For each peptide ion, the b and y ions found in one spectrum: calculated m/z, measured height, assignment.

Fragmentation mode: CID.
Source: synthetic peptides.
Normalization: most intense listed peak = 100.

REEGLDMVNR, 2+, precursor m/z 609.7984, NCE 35
175.119 | 5% (y1+)
286.151 | 6% (b2+)
289.162 | 1% (y2+)
293.153 | 1% (b5++)
350.667 | 2% (b6++)
374.195 | 7% (y6++)
388.230 | 2% (y3+)
402.705 | 1% (y7++)
415.194 | 13% (b3+)
416.187 | 4% (b7++)
465.721 | 2% (b8++)
519.271 | 100% (y4+)
522.743 | 5% (b9++)
531.748 | 2% (y9++)
585.299 | 6% (b5+)
634.298 | 5% (y5+)
700.326 | 89% (b6+)
747.382 | 1% (y6+)
804.403 | 25% (y7+)
831.367 | 8% (b7+)
930.435 | 12% (b8+)
933.446 | 7% (y8+)
1044.478 | 19% (b9+)
1062.488 | 10% (y9+)

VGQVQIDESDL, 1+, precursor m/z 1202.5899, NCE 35
384.224 | 2% (b4+)
463.203 | 1% (y4+)
512.283 | 8% (b5+)
578.230 | 2% (y5+)
625.367 | 24% (b6+)
691.314 | 4% (y6+)
740.394 | 15% (b7+)
819.373 | 29% (y7+)
869.436 | 38% (b8+)
918.441 | 10% (y8+)
956.468 | 21% (b9+)
1046.500 | 2% (y9+)
1071.495 | 100% (b10+)

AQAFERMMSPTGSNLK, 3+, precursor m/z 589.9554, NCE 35
200.103 | 7% (b2+)
271.140 | 5% (b3+)
358.701 | 19% (y7++)
402.217 | 7% (y8++)
417.700 | 2% (b7++)
418.208 | 2% (b4+)
461.272 | 4% (y4+)
467.737 | 5% (y9++)
483.220 | 10% (b8++)
518.293 | 9% (y5+)
526.736 | 12% (b9++)
533.257 | 2% (y10++)
547.251 | 2% (b5+)
575.263 | 4% (b10++)
611.308 | 3% (y11++)
619.341 | 3% (y6+)
625.786 | 1% (b11++)
675.829 | 8% (y12++)
716.394 | 17% (y7+)
749.363 | 24% (y13++)
784.882 | 100% (y14++)
803.426 | 13% (y8+)
811.377 | 1% (b15++)
834.393 | 2% (b7+)
934.466 | 2% (y9+)
965.433 | 4% (b8+)
1052.465 | 7% (b9+)

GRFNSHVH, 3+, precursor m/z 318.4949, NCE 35
156.077 | 100% (y1+)
196.606 | 100% (y3++)
214.130 | 29% (b2+)
238.124 | 29% (b4++)
240.122 | 86% (y4++)
255.145 | 86% (y2+)
281.640 | 43% (b5++)
297.143 | 57% (y5++)
350.170 | 100% (b6++)
361.198 | 29% (b3+)
370.677 | 43% (y6++)
392.204 | 86% (y3+)
399.704 | 43% (b7++)
475.241 | 86% (b4+)
479.236 | 29% (y4+)
562.273 | 43% (b5+)

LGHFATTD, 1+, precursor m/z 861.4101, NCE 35
308.172 | 12% (b3+)
336.140 | 1% (y3+)
455.240 | 27% (b4+)
526.277 | 66% (b5+)
554.246 | 10% (y5+)
627.325 | 88% (b6+)
691.305 | 77% (y6+)
728.373 | 100% (b7+)
748.326 | 5% (y7+)

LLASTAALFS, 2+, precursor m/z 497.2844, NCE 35
227.175 | 12% (b2+)
253.118 | 50% (y2+)
366.202 | 31% (y3+)
437.239 | 25% (y4+)
486.292 | 6% (b5+)
508.277 | 12% (y5+)
557.329 | 25% (b6+)
609.324 | 6% (y6+)
628.366 | 50% (b7+)
696.356 | 12% (y7+)
741.451 | 100% (b8+)
767.393 | 25% (y8+)
888.519 | 69% (b9+)

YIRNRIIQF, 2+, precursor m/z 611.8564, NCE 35
277.155 | 31% (b2+)
294.145 | 7% (y2+)
338.711 | 6% (y5++)
352.204 | 23% (b5++)
407.229 | 3% (y3+)
408.746 | 15% (b6++)
433.256 | 13% (b3+)
465.288 | 27% (b7++)
473.783 | 22% (y7++)
520.313 | 24% (y4+)
529.317 | 100% (b8++)
530.325 | 14% (y8++)
547.299 | 6% (b4+)
676.414 | 9% (y5+)
703.400 | 5% (b5+)
790.457 | 28% (y6+)
929.568 | 24% (b7+)
946.558 | 2% (y7+)

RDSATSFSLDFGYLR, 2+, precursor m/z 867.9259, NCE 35
272.135 | 2% (b2+)
485.753 | 2% (y8++)
508.288 | 2% (y4+)
531.252 | 1% (b5+)
602.803 | 26% (y10++)
614.286 | 2% (b11++)
618.284 | 1% (b6+)
642.796 | 2% (b12++)
655.356 | 100% (y5+)
688.846 | 1% (y12++)
724.328 | 2% (b13++)
732.362 | 4% (y13++)
765.353 | 3% (b7+)
770.383 | 4% (y6+)
789.875 | 2% (y14++)
852.385 | 6% (b8+)
965.469 | 3% (b9+)
970.499 | 2% (y8+)
1080.496 | 92% (b10+)
1117.568 | 3% (y9+)
1204.600 | 2% (y10+)
1227.564 | 3% (b11+)
1284.585 | 3% (b12+)
1447.649 | 3% (b13+)
1463.717 | 8% (y13+)
1560.733 | 5% (b14+)
1578.743 | 3% (y14+)

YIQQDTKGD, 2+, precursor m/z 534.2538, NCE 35
191.066 | 13% (y2+)
268.122 | 2% (y5++)
277.155 | 48% (b2+)
319.161 | 8% (y3+)
332.151 | 2% (y6++)
396.180 | 67% (y7++)
405.213 | 27% (b3+)
420.209 | 36% (y4+)
439.224 | 13% (b7++)
452.722 | 26% (y8++)
467.735 | 42% (b8++)
533.272 | 1% (b4+)
648.299 | 17% (b5+)
663.294 | 54% (y6+)
749.346 | 15% (b6+)
791.353 | 100% (y7+)
877.441 | 26% (b7+)
904.437 | 5% (y8+)
934.463 | 3% (b8+)

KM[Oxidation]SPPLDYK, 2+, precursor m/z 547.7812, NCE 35
276.138 | 4% (b2+)
279.141 | 2% (b5++)
310.176 | 83% (y2+)
363.170 | 2% (b3+)
425.203 | 4% (y3+)
474.728 | 4% (b8++)
483.734 | 5% (y8++)
538.287 | 17% (y4+)
635.340 | 2% (y5+)
670.359 | 3% (b6+)
732.393 | 14% (y6+)
785.386 | 100% (b7+)
819.425 | 24% (y7+)
948.450 | 10% (b8+)
966.460 | 36% (y8+)